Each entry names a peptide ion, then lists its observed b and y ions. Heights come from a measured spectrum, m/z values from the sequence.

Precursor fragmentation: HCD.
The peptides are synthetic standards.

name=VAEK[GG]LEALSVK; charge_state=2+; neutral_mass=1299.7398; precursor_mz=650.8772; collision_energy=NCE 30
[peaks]
147.113   27 <y1>; 171.113   41 <b2>; 246.181   14 <y2>; 300.155   9 <b3>
333.213   41 <y3>; 446.297   16 <y4>; 501.303   32 <y8^2>; 517.334   36 <y5>
542.293   18 <b4>; 565.824   69 <y9^2>; 601.343   68 <y10^2>; 646.377   62 <y6>
655.377   13 <b5>; 759.461   100 <y7>; 784.420   7 <b6>; 855.457   8 <b7>
968.541   9 <b8>; 1001.599   40 <y8>; 1055.573   5 <b9>; 1130.642   38 <y9>
1154.642   2 <b10>; 1201.679   13 <y10>

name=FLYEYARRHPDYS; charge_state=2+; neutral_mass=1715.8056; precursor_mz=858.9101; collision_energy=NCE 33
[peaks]
261.160   12 <b2>; 424.223   2 <b3>; 481.193   8 <y4>; 550.288   3 <b8^2>
553.266   2 <b4>; 582.781   11 <y9^2>; 618.252   5 <y5>; 618.817   6 <b9^2>
667.344   3 <b10^2>; 724.857   100 <b11^2>; 728.834   2 <y11^2>; 774.353   5 <y6>
785.376   3 <y12^2>; 806.389   8 <b12^2>; 943.467   2 <b7>; 1099.568   5 <b8>

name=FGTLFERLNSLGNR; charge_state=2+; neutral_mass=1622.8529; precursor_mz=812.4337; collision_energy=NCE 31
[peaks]
175.119   73 <y1>; 205.097   23 <b2>; 289.162   6 <y2>; 306.145   68 <b3>
346.183   29 <y3>; 419.229   14 <b4>; 459.267   15 <y4>; 465.267   100 <y8^2>
529.789   6 <y9^2>; 546.299   24 <y5>; 603.323   11 <y10^2>; 659.865   12 <y11^2>
660.342   41 <y6>; 695.340   8 <b6>; 710.389   14 <y12^2>; 738.900   10 <y13^2>
773.426   57 <y7>; 851.441   20 <b7>; 929.528   7 <y8>; 964.525   10 <b8>
1078.568   19 <b9>; 1165.600   14 <b10>; 1278.684   27 <b11>; 1335.706   13 <b12>
1449.749   41 <b13>

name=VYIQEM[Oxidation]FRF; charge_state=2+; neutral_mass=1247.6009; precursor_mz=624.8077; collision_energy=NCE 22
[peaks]
166.086   2 <y1>; 263.139   100 <b2>; 322.187   10 <y2>; 376.223   23 <b3>
437.200   9 <y6^2>; 469.256   10 <y3>; 493.742   78 <y7^2>; 504.282   9 <b4>
542.268   29 <b8^2>; 575.273   26 <y8^2>; 616.291   24 <y4>; 633.324   6 <b5>
745.334   46 <y5>; 780.360   5 <b6>; 873.392   89 <y6>; 927.428   4 <b7>
986.476   93 <y7>; 1149.540   11 <y8>

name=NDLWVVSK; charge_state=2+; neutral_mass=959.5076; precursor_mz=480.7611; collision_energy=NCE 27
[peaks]
147.113   7 <y1>; 230.077   55 <b2>; 234.145   28 <y2>; 309.684   2 <y5^2>
333.213   30 <y3>; 343.161   33 <b3>; 366.226   4 <y6^2>; 432.282   41 <y4>
529.241   5 <b4>; 618.361   100 <y5>; 628.309   3 <b5>; 731.445   63 <y6>
846.472   19 <y7>

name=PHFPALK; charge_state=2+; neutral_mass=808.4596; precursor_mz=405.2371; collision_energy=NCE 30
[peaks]
147.113   42 <y1>; 235.119   100 <b2>; 240.124   2 <b4^2>; 260.197   19 <y2>
331.234   6 <y3>; 356.711   60 <y6^2>; 382.187   21 <b3>; 428.287   56 <y4>
550.277   23 <b5>; 575.355   47 <y5>; 663.361   5 <b6>; 712.414   15 <y6>